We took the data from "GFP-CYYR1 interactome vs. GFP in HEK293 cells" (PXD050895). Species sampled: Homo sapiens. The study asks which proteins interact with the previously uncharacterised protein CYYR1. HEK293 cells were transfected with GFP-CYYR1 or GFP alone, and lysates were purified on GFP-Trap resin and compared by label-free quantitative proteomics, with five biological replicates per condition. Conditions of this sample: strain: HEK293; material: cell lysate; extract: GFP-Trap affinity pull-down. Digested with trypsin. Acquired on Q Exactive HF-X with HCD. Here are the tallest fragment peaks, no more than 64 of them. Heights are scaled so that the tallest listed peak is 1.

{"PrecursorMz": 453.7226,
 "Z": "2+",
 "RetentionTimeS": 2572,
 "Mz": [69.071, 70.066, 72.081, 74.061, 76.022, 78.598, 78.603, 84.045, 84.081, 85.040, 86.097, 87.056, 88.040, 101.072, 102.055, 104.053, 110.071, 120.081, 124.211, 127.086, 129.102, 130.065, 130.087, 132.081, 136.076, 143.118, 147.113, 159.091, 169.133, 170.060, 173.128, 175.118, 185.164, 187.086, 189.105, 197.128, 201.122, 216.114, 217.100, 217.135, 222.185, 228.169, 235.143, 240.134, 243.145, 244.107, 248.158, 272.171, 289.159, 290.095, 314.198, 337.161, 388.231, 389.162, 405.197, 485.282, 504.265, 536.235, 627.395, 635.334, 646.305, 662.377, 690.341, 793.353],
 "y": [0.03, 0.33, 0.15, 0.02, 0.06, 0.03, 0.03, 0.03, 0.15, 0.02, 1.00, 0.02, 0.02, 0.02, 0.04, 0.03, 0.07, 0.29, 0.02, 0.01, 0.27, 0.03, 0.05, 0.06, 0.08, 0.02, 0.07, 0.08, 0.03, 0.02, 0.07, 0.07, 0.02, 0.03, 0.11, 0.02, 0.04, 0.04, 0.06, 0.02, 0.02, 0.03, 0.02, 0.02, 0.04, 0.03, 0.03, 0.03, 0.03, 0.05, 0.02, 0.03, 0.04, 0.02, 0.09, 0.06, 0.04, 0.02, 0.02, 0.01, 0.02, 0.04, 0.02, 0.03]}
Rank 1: ICWVKEE (probable, 95%)
Modifications: none
Error: -1.1 ppm
Explained intensity: 43%
Backbone bonds with an ion: 4 of 6
Annotated peaks: 405.197: y3+ | 504.265: y4+ | 690.341: y5+ | 793.353: y6+ | 217.100: b2+ | 337.161: y5-NH3++ | 189.105: a2+ | 389.162: int(CWV) | 72.081: V immonium | 84.045: E-H2O immonium | 84.081: K-NH3 immonium | 86.097: L/I immonium | 102.055: E immonium | 159.091: W immonium